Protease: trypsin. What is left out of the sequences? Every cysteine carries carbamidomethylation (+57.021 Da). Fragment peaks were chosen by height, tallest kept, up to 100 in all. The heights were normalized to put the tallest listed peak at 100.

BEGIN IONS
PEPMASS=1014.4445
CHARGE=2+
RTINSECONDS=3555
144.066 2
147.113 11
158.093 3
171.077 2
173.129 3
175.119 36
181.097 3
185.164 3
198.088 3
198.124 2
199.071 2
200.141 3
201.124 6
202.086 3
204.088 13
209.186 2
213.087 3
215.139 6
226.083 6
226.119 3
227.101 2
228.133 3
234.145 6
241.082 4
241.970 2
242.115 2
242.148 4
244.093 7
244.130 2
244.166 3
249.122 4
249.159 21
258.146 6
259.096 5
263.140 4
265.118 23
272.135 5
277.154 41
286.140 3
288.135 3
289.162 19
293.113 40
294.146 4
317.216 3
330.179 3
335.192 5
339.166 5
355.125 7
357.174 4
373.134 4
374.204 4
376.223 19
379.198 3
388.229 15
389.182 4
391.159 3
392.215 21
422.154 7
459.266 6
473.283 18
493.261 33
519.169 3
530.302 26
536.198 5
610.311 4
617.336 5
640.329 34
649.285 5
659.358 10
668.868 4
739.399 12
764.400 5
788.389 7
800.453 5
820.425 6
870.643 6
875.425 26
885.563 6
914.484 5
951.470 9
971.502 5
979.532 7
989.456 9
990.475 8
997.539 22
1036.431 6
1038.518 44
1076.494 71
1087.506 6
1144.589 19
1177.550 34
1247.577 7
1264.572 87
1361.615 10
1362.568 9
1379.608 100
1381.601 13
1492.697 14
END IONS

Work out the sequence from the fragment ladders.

The neutral mass of the precursor (m/z 1014.4445, 2+) is 2026.874 Da.

The y-ion series, read from the C-terminus, with a start of 19.018 (water plus a proton):
y1 175.119: +156.101 = R
y2 289.162: +114.043 = N
y3 388.229: +99.067 = V
y4 459.266: +71.037 = A
y5 530.302: +71.036 = A
y6 659.358: +129.056 = E
y7 788.389: +129.031 = E
y8 875.425: +87.036 = S
y9 989.456: +114.031 = N
y10 1076.494: +87.038 = S
y11 1177.550: +101.056 = T
y12 1264.572: +87.022 = S
y13 1379.608: +115.036 = D
y14 1492.697: +113.089 = L/I
MH+ - last y ion: 535.18 = a gap, not read here

b ions in order from the N-terminus, measured from a proton (1.007):
b2 293.113: +292.106 = a gap that may be E + Y (this step gives no order)
b3 422.154: +129.041 = E
b4 536.198: +114.044 = N
b5 649.285: +113.087 = L/I

Putting the steps together: [gap 292.106]ENLDSTSNSEEAAVNR. This is not a full sequence. Leu and Ile weigh the same, so both are written L.

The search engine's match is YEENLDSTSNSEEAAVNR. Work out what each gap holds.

YE accounts for the 292.106 gap (calc. 292.106).
Peptide mass: 2026.872 Da (calculated).

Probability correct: 99%
Annotated peaks: 1379.608 [y(13)], 1264.572 [y(12)], 1076.494 [y(10)], 293.113 [b(2)], 175.119 [y(1)], 1177.550 [y(11)], 530.302 [y(5)], 875.425 [y(8)], 265.118 [a(2)], 289.162 [y(2)], 388.229 [y(3)], 1492.697 [y(14)], 659.358 [y(6)], 1361.615 [y(13)-H2O], 1362.568 [y(13)-NH3], 989.456 [y(9)], 788.389 [y(7)], 244.093 [internal EN], 422.154 [b(3)], 355.125 [internal EEN-H2O], 459.266 [y(4)], 226.083 [internal EN-H2O], 339.166 [internal ENL-H2O], 649.285 [b(5)], 536.198 [b(4)], 272.135 [y(2)-NH3], 357.174 [internal ENL], 373.134 [internal EEN], 242.148 [internal AAV], 228.133 [internal NL], 519.169 [b(4)-NH3], 158.093 [y(1)-NH3], 200.141 [internal NL-CO]